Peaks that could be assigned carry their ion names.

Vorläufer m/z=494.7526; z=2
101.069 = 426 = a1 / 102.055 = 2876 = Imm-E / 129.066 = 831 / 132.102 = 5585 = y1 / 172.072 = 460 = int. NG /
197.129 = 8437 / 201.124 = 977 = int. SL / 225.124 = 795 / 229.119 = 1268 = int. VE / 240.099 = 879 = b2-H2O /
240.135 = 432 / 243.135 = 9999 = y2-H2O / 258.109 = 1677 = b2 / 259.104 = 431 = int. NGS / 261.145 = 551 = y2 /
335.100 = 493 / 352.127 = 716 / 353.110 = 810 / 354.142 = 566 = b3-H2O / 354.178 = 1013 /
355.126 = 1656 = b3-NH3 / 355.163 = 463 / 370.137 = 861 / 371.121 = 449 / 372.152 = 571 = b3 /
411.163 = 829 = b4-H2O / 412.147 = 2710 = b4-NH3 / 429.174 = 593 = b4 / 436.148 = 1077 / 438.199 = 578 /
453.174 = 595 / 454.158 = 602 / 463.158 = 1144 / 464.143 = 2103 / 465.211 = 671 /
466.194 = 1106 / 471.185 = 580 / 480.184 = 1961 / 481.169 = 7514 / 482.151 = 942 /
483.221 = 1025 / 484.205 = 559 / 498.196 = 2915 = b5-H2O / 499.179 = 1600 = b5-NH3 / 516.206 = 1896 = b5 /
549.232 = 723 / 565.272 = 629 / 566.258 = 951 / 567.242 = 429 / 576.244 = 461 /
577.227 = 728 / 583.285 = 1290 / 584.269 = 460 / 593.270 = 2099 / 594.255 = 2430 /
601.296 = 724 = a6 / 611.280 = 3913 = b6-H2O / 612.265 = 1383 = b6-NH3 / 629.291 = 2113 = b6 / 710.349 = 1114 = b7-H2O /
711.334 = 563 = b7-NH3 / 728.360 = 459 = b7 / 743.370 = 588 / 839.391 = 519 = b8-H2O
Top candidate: QENGSLVEI
Posterior probability: 0.99
Modified residues: none
Calculated monoisotopic mass: 987.4873 Da
Share of listed intensity explained: 51%
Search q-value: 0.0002
Protein: Large ribosomal subunit protein uL6 (RPL9, P32969)
Precursor neutral mass: 987.491 Da
Order not shown by the fragments: Q1-E2

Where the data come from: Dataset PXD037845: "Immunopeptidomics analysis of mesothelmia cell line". The sample analysed here came from Homo sapiens. Undigested sample; no protease applied. Run on Orbitrap Fusion.